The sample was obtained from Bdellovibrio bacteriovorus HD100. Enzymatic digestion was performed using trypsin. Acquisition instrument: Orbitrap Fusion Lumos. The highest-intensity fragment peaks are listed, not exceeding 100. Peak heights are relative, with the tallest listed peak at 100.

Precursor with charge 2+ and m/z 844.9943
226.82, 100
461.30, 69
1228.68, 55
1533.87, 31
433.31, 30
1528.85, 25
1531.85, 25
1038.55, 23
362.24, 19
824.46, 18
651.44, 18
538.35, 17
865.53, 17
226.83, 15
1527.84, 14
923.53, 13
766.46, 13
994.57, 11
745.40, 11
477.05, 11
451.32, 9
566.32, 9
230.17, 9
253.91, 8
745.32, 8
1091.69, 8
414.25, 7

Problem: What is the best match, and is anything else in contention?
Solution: (tmtpro)-GVPHEVDLSK(tmtpro) (near certain)

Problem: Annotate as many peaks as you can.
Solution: 451.32 -> y1; 538.35 -> y2; 651.44 -> y3; 766.46 -> y4; 865.53 -> y5; 994.57 -> y6; 566.32 -> y7^2; 1228.68 -> y8; 362.24 -> b1; 461.30 -> b2; 824.46 -> b5; 923.53 -> b6; 1038.55 -> b7; 433.31 -> a2

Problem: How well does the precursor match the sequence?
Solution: Computed m/z 844.9950, giving -0.8 ppm error.

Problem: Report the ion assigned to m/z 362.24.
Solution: The ion b1 gives the peak at m/z 362.24; it corresponds to the first residue (G), charge 1+.

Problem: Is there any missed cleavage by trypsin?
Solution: No missed cleavages.

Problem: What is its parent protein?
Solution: Long-chain-fatty-acid--CoA ligase (fadD, Q6MM42), residues 12 to 21.